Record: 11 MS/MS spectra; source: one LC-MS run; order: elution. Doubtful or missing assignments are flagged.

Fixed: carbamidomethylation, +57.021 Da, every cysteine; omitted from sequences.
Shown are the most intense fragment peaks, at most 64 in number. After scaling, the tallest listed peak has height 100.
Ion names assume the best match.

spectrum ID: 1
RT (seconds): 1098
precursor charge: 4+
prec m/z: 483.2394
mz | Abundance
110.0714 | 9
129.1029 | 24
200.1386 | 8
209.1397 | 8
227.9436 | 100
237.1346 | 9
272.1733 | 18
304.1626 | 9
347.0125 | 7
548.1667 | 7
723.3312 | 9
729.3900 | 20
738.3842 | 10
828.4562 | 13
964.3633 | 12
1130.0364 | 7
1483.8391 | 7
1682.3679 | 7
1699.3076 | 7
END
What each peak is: none made
Peptide matches: unidentified

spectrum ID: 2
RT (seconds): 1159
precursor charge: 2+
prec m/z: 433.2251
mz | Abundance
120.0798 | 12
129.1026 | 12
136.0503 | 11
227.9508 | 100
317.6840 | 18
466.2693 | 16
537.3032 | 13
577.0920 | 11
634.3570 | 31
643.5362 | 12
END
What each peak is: y4+ (466.27), y5+ (537.30), y6+ (634.36), y6++ (317.68), y1-H2O+ (129.10), immonium F (120.08)
Peptide matches:
1. SGSPAATFK (90%)

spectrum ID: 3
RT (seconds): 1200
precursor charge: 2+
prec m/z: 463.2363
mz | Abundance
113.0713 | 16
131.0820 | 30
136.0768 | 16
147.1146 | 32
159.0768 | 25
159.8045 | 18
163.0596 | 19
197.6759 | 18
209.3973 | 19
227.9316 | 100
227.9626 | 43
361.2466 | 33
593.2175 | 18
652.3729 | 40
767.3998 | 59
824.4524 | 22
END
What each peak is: y1+ (147.11), y3+ (361.25), y5+ (652.37), y6+ (767.40), b2+ (159.08), a2+ (131.08), immonium Y (136.08)
Peptide matches:
1. GTDYQLTK (80%)

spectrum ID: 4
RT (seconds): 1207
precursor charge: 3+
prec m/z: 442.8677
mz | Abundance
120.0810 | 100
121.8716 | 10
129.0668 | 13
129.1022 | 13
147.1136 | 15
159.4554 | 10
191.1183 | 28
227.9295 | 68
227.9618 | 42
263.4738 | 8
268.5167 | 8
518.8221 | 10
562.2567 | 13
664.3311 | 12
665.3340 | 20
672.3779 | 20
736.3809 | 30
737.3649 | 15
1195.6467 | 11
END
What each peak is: none made
Peptide matches: unidentified

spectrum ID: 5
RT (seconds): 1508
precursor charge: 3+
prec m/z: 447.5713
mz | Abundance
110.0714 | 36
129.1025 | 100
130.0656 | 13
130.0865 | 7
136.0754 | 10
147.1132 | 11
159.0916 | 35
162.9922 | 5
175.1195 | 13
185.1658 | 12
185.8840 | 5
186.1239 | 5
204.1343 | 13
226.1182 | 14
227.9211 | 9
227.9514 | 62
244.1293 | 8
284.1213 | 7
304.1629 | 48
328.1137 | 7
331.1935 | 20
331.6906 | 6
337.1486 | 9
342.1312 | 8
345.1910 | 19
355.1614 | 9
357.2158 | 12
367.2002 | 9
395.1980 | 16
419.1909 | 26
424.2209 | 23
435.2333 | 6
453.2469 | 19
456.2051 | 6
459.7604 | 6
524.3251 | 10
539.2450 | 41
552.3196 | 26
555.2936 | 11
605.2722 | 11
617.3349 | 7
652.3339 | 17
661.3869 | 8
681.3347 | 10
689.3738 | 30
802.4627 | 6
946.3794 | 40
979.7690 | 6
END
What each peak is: none made
Peptide matches: no reliable match

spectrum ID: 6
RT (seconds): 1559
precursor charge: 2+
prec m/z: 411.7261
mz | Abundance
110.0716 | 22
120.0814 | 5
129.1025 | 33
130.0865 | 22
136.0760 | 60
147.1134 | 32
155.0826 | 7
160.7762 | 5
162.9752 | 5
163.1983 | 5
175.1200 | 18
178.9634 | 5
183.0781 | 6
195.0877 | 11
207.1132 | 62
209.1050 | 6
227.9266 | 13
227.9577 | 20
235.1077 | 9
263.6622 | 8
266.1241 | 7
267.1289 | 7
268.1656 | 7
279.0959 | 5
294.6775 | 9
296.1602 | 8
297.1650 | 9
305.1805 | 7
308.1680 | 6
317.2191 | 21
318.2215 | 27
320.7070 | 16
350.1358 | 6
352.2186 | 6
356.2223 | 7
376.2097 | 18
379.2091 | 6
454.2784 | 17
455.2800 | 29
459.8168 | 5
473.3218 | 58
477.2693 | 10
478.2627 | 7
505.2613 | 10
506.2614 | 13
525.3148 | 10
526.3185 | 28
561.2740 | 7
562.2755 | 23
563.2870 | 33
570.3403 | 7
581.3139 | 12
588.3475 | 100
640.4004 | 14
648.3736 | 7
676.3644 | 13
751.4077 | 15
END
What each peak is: none made
Peptide matches: none found

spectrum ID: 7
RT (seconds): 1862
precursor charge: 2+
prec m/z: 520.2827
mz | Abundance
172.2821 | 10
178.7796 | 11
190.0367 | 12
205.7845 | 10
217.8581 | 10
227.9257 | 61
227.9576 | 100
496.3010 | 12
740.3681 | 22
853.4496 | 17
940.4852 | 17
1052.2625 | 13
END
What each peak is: y4+ (496.30), y6+ (740.37), y7+ (853.45), y8+ (940.49)
Peptide matches:
1. VSLDEALHR (95%)

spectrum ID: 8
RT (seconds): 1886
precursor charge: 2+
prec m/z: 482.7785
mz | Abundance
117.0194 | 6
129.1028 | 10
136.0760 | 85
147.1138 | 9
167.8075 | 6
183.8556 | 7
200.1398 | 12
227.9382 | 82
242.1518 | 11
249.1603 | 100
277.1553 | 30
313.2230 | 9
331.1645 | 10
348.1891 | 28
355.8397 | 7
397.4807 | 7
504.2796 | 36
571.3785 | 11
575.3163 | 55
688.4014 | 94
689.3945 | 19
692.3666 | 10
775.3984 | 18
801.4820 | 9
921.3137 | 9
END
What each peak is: none made
Peptide matches: not identified

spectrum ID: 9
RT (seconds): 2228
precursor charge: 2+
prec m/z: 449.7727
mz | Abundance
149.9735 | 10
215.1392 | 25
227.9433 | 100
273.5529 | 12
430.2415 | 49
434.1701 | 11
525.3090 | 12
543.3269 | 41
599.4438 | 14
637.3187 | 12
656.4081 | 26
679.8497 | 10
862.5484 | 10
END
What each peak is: y4+ (430.24), y5+ (543.33), y6+ (656.41), y5-H2O+ (525.31), a2+ (215.14)
Peptide matches:
1. ELLLTGPR (90%)

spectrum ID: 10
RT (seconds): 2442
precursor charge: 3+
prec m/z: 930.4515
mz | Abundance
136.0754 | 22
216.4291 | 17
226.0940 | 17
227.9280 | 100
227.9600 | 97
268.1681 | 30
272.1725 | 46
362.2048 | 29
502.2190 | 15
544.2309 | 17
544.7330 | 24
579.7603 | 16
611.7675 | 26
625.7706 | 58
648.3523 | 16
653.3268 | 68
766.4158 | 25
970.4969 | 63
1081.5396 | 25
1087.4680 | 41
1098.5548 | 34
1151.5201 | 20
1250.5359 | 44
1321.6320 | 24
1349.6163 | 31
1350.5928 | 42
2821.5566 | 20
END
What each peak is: none made
Peptide matches: no confident match

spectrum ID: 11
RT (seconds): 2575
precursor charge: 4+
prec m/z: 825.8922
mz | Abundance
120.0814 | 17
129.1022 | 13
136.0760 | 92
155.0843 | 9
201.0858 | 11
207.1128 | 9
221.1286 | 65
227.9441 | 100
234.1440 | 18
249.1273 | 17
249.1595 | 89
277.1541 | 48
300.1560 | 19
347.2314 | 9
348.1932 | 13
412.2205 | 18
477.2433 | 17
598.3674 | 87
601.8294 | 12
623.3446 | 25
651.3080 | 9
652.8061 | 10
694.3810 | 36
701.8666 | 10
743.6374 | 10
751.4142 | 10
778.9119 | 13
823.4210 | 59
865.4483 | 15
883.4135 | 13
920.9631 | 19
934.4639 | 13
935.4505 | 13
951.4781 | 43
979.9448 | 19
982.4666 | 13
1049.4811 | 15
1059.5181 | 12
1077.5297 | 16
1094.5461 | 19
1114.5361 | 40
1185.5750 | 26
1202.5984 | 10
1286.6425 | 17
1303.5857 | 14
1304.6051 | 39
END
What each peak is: none made
Peptide matches: unknown

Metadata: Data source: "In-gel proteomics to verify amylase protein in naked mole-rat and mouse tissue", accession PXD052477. The study's record names Mus musculus and Heterocephalus glaber. Sample conditions: extract: in-gel tryptic digest. Cleavage enzyme: trypsin. How were the spectra acquired? On Orbitrap Exploris 480, using HCD.